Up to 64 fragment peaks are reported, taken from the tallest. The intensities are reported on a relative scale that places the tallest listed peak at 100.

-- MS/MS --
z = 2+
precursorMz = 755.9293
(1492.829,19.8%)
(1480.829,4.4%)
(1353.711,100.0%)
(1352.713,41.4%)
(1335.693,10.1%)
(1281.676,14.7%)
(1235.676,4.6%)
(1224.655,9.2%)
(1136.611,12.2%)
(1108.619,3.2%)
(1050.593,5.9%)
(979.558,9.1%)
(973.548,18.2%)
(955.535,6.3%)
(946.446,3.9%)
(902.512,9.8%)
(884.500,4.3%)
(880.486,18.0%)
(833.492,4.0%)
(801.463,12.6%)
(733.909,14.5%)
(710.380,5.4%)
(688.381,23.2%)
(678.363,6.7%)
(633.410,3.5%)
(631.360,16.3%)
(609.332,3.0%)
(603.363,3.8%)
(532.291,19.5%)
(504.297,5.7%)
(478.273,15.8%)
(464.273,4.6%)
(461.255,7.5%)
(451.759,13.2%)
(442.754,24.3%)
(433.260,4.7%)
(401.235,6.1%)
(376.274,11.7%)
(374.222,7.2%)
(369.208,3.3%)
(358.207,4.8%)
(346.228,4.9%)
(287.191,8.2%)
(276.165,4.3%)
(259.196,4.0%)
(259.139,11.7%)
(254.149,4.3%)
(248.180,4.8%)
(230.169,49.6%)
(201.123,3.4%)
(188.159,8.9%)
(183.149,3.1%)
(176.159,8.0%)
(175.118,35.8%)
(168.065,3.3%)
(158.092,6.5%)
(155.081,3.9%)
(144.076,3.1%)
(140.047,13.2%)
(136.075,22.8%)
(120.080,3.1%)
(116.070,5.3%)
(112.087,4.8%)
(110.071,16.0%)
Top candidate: [TMT6plex]-SFVDAESGIK[TMT6plex]
Reliability: moderate
Observed mass: 1509.844 Da
Peak identities: 120.08 [Imm-F] | 230.17 [cleaved tag] | 376.27 [y1] | 464.27 [b2] | 633.41 [y4] | 678.36 [b4] | 833.49 [y6]

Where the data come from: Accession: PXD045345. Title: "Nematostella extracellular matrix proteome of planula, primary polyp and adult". Taxonomy: Nematostella vectensis. The sample: material: decellularized mesoglea (extracellular matrix). Cleaved with trypsin. Instrument | Q Exactive.